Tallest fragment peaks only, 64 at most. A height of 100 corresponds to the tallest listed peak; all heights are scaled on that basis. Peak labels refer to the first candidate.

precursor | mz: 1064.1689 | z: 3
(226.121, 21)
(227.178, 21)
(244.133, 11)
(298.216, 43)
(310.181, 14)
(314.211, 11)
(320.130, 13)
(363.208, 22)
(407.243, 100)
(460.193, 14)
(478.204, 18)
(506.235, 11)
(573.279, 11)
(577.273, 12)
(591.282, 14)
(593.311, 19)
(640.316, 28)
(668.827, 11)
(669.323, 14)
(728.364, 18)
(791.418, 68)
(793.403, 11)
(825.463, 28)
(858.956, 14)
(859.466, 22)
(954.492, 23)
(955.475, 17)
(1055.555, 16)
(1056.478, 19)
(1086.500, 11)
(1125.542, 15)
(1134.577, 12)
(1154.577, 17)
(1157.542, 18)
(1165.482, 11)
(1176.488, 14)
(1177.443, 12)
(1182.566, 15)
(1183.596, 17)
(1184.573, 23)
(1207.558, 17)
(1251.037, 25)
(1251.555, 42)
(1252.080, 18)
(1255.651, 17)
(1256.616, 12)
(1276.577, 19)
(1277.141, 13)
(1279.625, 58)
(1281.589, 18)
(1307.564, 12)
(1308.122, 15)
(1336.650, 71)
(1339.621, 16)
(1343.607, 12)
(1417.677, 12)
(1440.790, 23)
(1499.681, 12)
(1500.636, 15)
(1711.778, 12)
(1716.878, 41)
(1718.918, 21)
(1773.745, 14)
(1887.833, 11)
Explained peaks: 310.18 is y2, 593.31 is y4, 791.42 is y6, 954.49 is y7, 1125.54 is y9, 1182.57 is y10, 1279.63 is y11, 640.32 is y11(2+), 1336.65 is y12, 668.83 is y12(2+), 1499.68 is y13, 1773.75 is y15, 1207.56 is y21(2+), 1251.04 is y22(2+), 244.13 is b3, 506.24 is b5, 577.27 is b6, 1157.54 is b12, 1417.68 is b14, 226.12 is b3-H2O, 320.13 is internal GFD, 669.32 is y12(2+) isotope
Proposed sequence: VSGFDALSN[Deamidated]GAHFIC[Carbamidomethyl]NYGPGGNYPTWPYK (tentative, 55%); or VSGFDALSNGAHFIC[Carbamidomethyl]N[Deamidated]YGPGGNYPTWPYK (doubtful, 10%)
Observed mass: 3189.485 Da

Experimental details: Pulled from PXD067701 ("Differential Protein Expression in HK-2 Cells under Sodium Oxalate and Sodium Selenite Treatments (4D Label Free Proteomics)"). Source species: Homo sapiens. The protease here was trypsin. Peptides were fragmented with HCD and the spectra were recorded on Q Exactive.